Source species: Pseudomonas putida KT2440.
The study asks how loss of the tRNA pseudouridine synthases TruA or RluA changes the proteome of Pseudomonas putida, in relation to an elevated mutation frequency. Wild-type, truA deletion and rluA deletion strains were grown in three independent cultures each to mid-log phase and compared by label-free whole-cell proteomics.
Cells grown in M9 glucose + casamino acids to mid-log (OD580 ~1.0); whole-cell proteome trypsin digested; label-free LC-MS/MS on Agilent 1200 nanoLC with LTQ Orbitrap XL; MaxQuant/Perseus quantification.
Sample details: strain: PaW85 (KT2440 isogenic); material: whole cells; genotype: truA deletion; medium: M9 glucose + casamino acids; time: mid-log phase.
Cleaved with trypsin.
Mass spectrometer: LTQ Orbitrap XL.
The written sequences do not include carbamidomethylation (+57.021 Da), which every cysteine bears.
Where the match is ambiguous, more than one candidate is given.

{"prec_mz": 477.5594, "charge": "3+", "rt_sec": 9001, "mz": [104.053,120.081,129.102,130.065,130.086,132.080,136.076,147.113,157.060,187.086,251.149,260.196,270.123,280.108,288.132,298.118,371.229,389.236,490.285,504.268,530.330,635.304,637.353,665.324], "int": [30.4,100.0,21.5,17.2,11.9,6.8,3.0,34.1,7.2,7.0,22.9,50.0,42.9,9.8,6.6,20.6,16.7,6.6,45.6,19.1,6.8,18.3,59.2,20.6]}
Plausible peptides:
1. LHIDADMMDEIK, probability 0.99
Modifications: none
Theoretical neutral mass: 1429.6581 Da
Precursor error: -1.2 ppm
Backbone bonds with an ion: 7 of 11
Protein: Signal recognition particle protein (ffh, Q88MV7)
Residues: 195-206
Neutral mass: 1429.656 Da
Stretches of unproven order: L1-H2, I3-D6
Fragment ions: M immonium 104.053; y1-H2O 129.102; y1-NH3 130.086; y1 147.113; b2 251.149; y2 260.196; y3-H2O 371.229; y3 389.236; y4 504.268; y5 635.304; b6 665.324